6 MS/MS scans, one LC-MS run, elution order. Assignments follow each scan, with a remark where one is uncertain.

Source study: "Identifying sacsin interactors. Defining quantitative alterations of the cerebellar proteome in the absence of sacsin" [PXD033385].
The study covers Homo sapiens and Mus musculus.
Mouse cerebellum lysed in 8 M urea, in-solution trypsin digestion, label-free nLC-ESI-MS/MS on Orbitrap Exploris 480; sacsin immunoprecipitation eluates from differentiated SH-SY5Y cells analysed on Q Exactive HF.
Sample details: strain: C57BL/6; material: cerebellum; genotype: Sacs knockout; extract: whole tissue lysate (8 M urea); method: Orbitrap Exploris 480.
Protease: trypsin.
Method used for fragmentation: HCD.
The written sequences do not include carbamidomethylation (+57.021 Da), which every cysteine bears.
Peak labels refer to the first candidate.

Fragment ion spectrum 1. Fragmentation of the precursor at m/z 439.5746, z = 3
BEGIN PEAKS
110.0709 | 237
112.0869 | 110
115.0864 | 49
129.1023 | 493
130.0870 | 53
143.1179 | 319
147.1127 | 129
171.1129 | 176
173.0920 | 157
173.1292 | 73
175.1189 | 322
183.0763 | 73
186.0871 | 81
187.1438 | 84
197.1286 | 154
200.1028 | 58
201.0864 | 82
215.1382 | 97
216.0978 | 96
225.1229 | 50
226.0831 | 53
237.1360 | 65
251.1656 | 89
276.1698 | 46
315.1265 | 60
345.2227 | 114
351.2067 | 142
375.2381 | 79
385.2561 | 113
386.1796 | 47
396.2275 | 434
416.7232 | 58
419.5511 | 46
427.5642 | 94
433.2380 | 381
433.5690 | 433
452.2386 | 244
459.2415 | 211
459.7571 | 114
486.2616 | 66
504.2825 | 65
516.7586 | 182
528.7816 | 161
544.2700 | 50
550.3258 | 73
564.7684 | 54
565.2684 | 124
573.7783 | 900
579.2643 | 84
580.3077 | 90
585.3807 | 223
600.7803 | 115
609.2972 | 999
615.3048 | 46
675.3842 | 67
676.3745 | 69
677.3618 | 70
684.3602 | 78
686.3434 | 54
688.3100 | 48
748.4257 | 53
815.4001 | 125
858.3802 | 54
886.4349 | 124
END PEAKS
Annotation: 112.0869: immonium R-NH3; 175.1189: y1; 215.1382: a2; 225.1229: b2-H2O; 251.1656: y4 2+; 345.2227: y3; 351.2067: y6 2+; 396.2275: y10 3+; 433.2380: precursor-H2O 3+; 433.5690: precursor-NH3 3+; 459.2415: y8 2+; 486.2616: b4; 528.7816: y9-NH3 2+; 615.3048: b5; 686.3434: b6; 815.4001: b7
Possible identities:
#1 ELRSEAERLGR selected as M+1 (prob. 0.99)
Explained intensity: 29%
Residues the ladder does not order: L2-R3, L9-G10

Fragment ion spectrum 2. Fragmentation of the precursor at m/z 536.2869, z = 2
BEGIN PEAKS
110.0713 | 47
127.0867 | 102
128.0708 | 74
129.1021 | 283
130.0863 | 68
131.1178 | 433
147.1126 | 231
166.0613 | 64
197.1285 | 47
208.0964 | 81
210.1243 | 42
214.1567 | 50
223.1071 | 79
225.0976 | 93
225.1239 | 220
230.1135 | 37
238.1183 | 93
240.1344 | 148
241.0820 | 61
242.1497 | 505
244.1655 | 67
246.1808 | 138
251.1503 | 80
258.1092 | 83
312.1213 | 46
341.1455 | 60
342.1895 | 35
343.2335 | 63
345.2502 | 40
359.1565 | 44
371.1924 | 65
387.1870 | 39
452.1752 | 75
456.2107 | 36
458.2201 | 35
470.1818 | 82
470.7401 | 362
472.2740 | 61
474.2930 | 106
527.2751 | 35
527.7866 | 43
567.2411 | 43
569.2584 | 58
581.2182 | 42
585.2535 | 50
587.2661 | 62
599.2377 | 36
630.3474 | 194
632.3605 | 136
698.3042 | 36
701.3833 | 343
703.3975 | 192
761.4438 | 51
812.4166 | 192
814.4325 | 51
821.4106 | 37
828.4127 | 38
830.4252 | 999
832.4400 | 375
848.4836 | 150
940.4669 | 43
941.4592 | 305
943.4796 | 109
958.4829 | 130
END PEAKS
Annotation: 129.1021: y1-H2O; 130.0863: y1-NH3; 147.1126: y1; 214.1567: a2; 225.1239: b2-NH3; 230.1135: QE-CO internal; 242.1497: b2; 246.1808: y2; 258.1092: QE internal; 342.1895: y6-H2O 2+; 371.1924: b3; 387.1870: EEK internal; 456.2107: S[-18.0106]EEK internal; 470.7401: y8-H2O 2+; 569.2584: b5; 632.3605: y5; 698.3042: b6; 701.3833: y6; 812.4166: y7-H2O; 830.4252: y7; 940.4669: y8-H2O; 941.4592: y8-NH3; 958.4829: y8
Possible identities:
#1 IQES[-18.0106]EEKVK (prob. 0.75)
#2 IQESEE[-18.0106]KVK (prob. 0.10)
The site of the modification is ambiguous.

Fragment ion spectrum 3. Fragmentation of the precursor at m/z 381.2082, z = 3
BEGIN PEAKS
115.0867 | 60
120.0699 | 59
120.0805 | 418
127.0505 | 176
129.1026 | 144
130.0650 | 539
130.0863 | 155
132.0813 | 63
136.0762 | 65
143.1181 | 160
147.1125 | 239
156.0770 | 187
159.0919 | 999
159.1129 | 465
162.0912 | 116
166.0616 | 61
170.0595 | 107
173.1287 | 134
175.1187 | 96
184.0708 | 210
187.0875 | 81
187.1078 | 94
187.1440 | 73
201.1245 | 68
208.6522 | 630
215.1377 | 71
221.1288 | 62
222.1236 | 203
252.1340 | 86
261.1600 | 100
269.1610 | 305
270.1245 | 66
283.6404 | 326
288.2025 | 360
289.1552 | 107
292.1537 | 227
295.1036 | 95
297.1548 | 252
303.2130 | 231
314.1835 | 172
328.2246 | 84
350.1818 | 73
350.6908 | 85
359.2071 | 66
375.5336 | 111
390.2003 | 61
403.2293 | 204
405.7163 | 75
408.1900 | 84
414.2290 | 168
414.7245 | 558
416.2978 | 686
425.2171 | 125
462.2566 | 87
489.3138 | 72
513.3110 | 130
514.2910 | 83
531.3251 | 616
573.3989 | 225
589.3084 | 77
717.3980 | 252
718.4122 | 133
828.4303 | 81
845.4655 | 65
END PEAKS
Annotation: 127.0505: b2; 129.1026: y1-H2O; 130.0863: y1-NH3; 147.1125: y1; 156.0770: a3; 159.0919: immonium W; 166.0616: b3-H2O; 184.0708: b3; 208.6522: y3 2+; 269.1610: a4; 297.1548: b4; 303.2130: y2; 350.6908: y5-NH3 2+; 359.2071: y5 2+; 375.5336: precursor-NH3 3+; 408.1900: b5-NH3; 414.2290: y6-H2O 2+; 414.7245: y6-NH3 2+; 416.2978: y3; 425.2171: b5; 513.3110: y4-H2O; 514.2910: y4-NH3; 531.3251: y4; 717.3980: y5; 828.4303: y6-NH3; 845.4655: y6
Possible identities:
#1 GS[-18.0106]GIQWDLRK (prob. 0.85)
Precursor error: -1.1 ppm
Explained intensity: 55%
Residues the ladder does not order: G1-S2

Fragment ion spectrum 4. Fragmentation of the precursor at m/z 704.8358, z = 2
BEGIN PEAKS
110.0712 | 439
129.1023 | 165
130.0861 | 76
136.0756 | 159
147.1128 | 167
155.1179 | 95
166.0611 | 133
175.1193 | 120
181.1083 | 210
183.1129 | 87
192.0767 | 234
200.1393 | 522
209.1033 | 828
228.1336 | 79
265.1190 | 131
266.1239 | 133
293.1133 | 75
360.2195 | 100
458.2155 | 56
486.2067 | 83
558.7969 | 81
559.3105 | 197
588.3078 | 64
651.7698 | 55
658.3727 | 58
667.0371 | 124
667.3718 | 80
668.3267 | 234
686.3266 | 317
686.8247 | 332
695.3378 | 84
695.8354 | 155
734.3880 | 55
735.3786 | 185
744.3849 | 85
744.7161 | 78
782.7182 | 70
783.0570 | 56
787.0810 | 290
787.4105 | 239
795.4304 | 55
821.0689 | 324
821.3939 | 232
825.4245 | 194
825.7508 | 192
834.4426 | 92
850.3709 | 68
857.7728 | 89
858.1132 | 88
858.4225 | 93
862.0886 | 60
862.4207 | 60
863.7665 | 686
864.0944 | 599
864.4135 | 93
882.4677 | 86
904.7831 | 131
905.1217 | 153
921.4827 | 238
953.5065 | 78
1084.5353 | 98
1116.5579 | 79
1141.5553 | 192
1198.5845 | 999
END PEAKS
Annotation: 110.0712: immonium H; 129.1023: y1-H2O; 130.0861: y1-NH3; 136.0756: immonium Y; 147.1128: y1; 265.1190: a2; 293.1133: b2; 558.7969: y10 2+; 559.3105: y5; 658.3727: y6; 695.8354: precursor-H2O 2+; 795.4304: y7; 850.3709: b7; 882.4677: y8; 953.5065: y9; 1116.5579: y10
Possible identities:
#1 EYYASHVPESVK (prob. 0.85)
Precursor error: -7.1 ppm
Explained intensity: 18%
Residues the ladder does not order: E1-Y2, P8-V11

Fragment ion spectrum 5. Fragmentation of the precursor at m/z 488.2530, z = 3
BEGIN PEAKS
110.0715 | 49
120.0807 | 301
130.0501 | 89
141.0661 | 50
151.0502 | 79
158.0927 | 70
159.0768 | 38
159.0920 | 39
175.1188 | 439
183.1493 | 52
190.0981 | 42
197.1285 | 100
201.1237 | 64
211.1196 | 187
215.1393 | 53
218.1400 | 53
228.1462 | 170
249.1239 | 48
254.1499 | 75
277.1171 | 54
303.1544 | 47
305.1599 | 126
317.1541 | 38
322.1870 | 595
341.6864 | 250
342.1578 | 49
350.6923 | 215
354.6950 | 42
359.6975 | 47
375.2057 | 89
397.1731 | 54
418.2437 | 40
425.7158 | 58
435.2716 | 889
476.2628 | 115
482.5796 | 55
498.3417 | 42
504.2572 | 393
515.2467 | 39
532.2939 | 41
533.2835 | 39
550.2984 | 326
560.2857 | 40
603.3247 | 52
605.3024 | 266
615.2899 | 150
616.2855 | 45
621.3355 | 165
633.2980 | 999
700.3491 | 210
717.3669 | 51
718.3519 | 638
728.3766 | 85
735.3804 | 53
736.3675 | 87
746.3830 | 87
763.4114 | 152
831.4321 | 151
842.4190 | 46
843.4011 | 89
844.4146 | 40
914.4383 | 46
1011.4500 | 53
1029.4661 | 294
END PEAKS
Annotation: nothing assigned
Possible identities: no peptide assigned

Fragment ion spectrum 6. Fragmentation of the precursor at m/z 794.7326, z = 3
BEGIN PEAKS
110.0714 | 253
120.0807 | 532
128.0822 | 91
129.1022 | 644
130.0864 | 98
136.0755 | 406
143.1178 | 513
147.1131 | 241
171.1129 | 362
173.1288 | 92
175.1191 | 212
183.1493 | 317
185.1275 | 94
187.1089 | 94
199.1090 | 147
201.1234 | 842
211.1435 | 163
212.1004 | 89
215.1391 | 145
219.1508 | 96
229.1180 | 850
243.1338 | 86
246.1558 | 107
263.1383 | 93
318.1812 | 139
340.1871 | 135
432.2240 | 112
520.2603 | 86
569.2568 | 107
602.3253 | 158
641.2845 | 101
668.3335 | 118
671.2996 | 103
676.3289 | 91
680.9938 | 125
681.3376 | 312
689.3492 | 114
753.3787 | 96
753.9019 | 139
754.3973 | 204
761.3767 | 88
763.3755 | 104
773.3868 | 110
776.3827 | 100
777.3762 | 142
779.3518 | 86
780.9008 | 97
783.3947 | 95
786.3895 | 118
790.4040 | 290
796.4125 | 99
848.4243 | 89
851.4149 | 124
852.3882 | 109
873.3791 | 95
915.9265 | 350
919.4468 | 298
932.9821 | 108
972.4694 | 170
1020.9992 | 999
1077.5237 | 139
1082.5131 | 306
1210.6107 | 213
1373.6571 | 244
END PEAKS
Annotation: 136.0755: immonium Y; 143.1178: GI-CO internal; 171.1129: GI internal; 175.1191: y1; 183.1493: LP-CO internal; 201.1234: a2; 211.1435: LP internal; 215.1391: IE-CO internal; 229.1180: b2; 243.1338: IE internal; 246.1558: y2; 263.1383: VY internal; 340.1871: PIE internal; 432.2240: y4; 569.2568: PIEND internal; 602.3253: y6; 689.3492: y7; 773.3868: y8-NH3; 790.4040: y8; 851.4149: y15 2+; 915.9265: y16 2+; 919.4468: y9; 972.4694: y17 2+; 1020.9992: y18 2+; 1077.5237: y19 2+; 1082.5131: y10; 1210.6107: y11; 1373.6571: y12
Possible identities:
#1 DLLPIENDVYKYETSGIGEAR (prob. 0.99)
Precursor error: +0.4 ppm
Explained intensity: 60%
Residues the ladder does not order: D1-L2, N7-V9, G16-I17, G18-E19